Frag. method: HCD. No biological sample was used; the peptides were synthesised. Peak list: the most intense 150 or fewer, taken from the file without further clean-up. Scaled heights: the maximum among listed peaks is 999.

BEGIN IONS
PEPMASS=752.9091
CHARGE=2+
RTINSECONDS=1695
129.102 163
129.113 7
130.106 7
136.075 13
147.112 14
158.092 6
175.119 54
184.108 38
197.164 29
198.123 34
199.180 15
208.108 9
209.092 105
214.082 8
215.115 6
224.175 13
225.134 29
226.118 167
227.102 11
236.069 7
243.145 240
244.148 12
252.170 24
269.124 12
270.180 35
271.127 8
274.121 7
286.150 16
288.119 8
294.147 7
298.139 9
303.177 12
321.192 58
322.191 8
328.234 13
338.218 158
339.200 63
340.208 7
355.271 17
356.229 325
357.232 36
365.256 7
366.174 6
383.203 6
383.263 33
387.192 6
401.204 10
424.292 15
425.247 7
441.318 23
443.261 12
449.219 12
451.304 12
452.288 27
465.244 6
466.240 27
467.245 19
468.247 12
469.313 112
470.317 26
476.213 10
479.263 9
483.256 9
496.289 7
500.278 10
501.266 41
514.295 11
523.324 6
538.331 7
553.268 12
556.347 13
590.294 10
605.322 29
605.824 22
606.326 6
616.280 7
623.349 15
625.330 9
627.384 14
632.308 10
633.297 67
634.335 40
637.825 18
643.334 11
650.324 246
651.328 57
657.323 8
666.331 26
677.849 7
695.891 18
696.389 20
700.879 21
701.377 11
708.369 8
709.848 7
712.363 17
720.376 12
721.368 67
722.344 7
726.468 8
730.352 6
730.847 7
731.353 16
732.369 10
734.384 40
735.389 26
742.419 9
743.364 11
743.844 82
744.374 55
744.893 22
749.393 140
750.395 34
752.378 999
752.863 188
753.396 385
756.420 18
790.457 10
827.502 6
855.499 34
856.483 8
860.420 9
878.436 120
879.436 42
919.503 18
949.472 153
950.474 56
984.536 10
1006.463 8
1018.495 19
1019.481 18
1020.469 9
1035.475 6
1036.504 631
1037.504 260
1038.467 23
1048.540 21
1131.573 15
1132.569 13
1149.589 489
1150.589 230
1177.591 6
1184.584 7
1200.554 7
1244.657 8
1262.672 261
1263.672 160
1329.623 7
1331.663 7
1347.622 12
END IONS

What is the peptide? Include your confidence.
NKLISAEVPSYQR - 0.99

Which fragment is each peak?
129.113 = Imm-R; 136.075 = Imm-Y; 158.092 = y1-NH3; 175.119 = y1; 225.134 = b2-H2O; 226.118 = b2-NH3; 243.145 = b2; 244.148 = b2 M+1; 286.150 = y2-NH3; 288.119 = int SAE; 303.177 = y2; 328.234 = a3; 338.218 = b3-H2O; 339.200 = b3-NH3; 355.271 = int KLI; 356.229 = b3; 357.232 = b3 M+1; 401.204 = int ISAE; 441.318 = a4; 451.304 = b4-H2O; 452.288 = b4-NH3; 466.240 = y3; 469.313 = b4; 470.317 = b4 M+1; 476.213 = int PSYQ; 538.331 = b5-H2O; 553.268 = y4; 556.347 = b5; 627.384 = b6; 632.308 = y5-H2O; 633.297 = y5-NH3; 650.324 = y5; 651.328 = y5 M+1; 695.891 = y12 2+; 696.389 = y12 2+ M+1; 732.369 = y6-NH3; 749.393 = y6; 750.395 = y6 M+1; 756.420 = b7; 827.502 = a8; 855.499 = b8; 860.420 = y7-H2O; 878.436 = y7; 879.436 = y7 M+1; 949.472 = y8; 950.474 = y8 M+1; 1018.495 = y9-H2O; 1019.481 = y9-NH3; 1036.504 = y9; 1037.504 = y9 M+1; 1131.573 = y10-H2O; 1132.569 = y10-H2O M+1; 1149.589 = y10; 1150.589 = y10 M+1; 1244.657 = y11-H2O; 1262.672 = y11; 1263.672 = y11 M+1

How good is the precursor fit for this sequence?
The m/z calculates to 752.9095, so the error is -0.6 ppm.

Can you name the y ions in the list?
y1, y2, y3, y4, y5, y6, y7, y8, y9, y10, y11 and y12.

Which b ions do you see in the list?
b2, b3, b4, b5, b6, b7 and b8.

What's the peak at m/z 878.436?
The peak at m/z 878.436 belongs to y7, i.e. the last 7 residues (EVPSYQR), charge 1+.